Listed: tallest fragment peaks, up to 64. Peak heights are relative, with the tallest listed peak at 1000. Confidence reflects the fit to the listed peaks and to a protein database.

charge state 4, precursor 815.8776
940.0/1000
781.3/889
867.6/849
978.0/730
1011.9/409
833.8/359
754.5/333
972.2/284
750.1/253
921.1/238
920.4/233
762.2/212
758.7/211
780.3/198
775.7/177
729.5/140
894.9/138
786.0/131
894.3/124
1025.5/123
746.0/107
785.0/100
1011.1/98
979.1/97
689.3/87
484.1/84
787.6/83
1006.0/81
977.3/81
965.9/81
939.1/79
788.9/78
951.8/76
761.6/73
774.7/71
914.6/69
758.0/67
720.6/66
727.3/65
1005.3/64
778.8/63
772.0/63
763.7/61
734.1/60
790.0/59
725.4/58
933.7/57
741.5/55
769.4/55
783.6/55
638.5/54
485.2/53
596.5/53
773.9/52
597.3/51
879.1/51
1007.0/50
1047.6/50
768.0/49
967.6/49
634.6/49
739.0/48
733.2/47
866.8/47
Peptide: DNTNGC[Carbamidomethyl]TSAGPHFNPEGKTHGDRTAAVRHVG
Est. probability: 0.99
Modified residues: carbamidomethylation on C6 | Chemical formula: C133H206N48O47S | Source protein: Superoxide dismutase [Cu-Zn] (sod1, P28758) | Protein positions: 53-83 | Organism: Schizosaccharomyces pombe
Marked peaks: 484.1 b5-H2O+ or y9++, 729.5 y20+++, 781.3 y15++, 786.0 b15++, 833.8 y24+++, 867.6 y25+++, 894.9 y17++, 1025.5 y19++

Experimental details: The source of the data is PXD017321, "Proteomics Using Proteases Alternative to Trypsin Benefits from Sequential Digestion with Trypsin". organism=Schizosaccharomyces pombe OY26. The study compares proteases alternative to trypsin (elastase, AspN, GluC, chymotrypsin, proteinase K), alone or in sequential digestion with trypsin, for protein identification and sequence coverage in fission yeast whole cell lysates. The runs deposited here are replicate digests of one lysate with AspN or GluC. Protease used: Asp-N. Instrument and fragmentation method: LTQ Orbitrap Elite, CID. Expect fragment mass errors of up to 0.5 m/z.